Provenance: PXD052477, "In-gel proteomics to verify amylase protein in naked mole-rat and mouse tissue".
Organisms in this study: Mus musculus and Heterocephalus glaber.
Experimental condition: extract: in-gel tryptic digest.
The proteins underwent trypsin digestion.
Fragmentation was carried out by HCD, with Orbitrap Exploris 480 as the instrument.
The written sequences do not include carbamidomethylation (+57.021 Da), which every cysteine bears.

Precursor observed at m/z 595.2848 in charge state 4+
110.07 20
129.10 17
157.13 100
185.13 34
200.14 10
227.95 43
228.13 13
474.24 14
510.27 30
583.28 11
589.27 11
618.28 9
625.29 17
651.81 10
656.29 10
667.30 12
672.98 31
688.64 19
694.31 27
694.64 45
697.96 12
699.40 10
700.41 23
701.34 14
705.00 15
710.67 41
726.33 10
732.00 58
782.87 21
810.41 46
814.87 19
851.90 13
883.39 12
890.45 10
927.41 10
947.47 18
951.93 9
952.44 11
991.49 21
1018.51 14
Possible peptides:
1. ALLNNSHYYHM(ox)AHGKDFTSR, probability 99%
Modified residues: oxidation on M11
Formula: C104H152N32O31S
Calculated monoisotopic mass: 2377.1022 Da
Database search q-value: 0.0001
Protein match: Dihydrolipoyl dehydrogenase (DLD, G5C2C6)
Species: Heterocephalus glaber
Precursor neutral mass: 2377.110 Da
Residues the ladder does not order: A1-L2, G14-D16, F17-R20
Annotated peaks:
imm. H	110.07
a2	157.13
b2	185.13
internal LN-28	200.14
internal LN	228.13
y8(2+)	474.24
y4	510.27
y10(2+)	583.28
y14(3+)	589.27
y15(3+)	618.28
y11(2+)	651.81
y16(3+)	656.29
y17(3+)	694.31
y17(3+) isotope	694.64
y18(3+)	732.00
y13-64(2+)	782.87
y7	810.41
y13(2+)	814.87
y14(2+)	883.39
y8	947.47
y9	1018.51